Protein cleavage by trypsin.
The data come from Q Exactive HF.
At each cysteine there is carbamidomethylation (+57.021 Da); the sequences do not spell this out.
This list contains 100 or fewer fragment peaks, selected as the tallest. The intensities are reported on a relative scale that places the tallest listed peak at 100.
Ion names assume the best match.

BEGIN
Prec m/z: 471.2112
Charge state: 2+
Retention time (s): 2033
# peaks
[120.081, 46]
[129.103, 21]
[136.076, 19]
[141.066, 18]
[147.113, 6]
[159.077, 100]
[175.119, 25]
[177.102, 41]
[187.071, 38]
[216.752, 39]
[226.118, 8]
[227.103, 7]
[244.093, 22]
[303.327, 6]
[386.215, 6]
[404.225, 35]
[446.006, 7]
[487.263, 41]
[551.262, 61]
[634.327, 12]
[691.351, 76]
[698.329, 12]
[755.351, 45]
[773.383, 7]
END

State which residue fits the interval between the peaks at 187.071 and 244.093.
Between the peaks lies a gap of 57.022, matching glycine (G), for which the residue mass is 57.021.

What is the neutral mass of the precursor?
940.408 Da, from (m/z − 1.00728) × 2.

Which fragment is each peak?
y1: 175.119
y3: 404.225
y4: 551.262
y5: 698.329
y6: 755.351
b2: 187.071
b3: 244.093
y3-H2O: 386.215
y4-CH4SO: 487.263
y5-CH4SO: 634.327
y6-CH4SO: 691.351
a2: 159.077
Imm-F: 120.081

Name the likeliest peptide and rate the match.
{"DAGFM[Oxidation]TQR": "almost certain"}